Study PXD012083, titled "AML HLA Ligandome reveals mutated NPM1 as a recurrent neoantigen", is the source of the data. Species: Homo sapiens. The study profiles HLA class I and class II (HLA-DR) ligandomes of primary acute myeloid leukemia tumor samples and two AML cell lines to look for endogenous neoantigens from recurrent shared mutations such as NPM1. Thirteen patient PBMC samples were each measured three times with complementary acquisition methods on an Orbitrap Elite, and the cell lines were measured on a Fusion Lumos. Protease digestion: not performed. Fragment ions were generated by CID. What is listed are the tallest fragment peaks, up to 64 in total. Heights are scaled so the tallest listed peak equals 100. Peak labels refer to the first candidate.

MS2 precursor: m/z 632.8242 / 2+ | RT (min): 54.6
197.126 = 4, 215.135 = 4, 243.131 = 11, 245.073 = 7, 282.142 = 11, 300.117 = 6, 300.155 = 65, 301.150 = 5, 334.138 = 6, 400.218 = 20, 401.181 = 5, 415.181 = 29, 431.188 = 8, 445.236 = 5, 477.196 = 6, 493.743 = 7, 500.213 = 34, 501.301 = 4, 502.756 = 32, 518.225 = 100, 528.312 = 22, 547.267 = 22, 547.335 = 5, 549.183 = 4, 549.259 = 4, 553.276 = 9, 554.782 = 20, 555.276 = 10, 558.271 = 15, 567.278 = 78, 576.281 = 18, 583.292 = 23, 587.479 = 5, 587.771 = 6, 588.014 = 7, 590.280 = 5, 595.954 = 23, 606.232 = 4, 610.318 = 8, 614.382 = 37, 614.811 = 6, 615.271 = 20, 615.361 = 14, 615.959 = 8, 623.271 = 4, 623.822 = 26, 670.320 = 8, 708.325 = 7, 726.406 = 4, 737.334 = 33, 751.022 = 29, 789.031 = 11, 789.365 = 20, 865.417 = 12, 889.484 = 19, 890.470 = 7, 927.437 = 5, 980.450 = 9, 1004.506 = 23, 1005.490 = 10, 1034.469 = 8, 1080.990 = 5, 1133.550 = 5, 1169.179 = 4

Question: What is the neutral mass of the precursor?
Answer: Evaluating 2 × (m/z − 1.00728) gives 1263.634 Da.

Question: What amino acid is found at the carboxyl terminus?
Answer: Leucine or isoleucine, L/I.

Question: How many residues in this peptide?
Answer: The peptide has 11 residues.

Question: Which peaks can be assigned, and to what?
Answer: y6 at 737.33; y7 at 865.42; y8 at 980.45; y9++ at 554.78; y10++ at 583.29; b4 at 400.22; b5 at 528.31; b7 at 726.41; b8 at 889.48; b8++ at 445.24; b9 at 1004.51; b9++ at 502.76; b10 at 1133.55; b10++ at 567.28; y2-H2O at 243.13; b9-H2O++ at 493.74; b10-H2O++ at 558.27; prec-H2O++ at 623.82; internal GKD at 301.15; internal PTYD at 477.20

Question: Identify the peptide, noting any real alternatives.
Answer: VGKDKPTYDEI
How sure: 99%
Other candidates: none in contention

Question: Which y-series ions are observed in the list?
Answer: y6, y7, y8, y9 and y10.

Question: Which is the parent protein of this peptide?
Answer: EH domain-containing protein 1 (EHD1, Q9H4M9), residues 441 to 451.

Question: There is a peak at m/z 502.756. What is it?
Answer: The identity of the m/z 502.756 peak is b9++: the first 9 residues (VGKDKPTYD), charge 2+.

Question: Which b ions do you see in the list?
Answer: b4, b5, b7, b8, b9 and b10.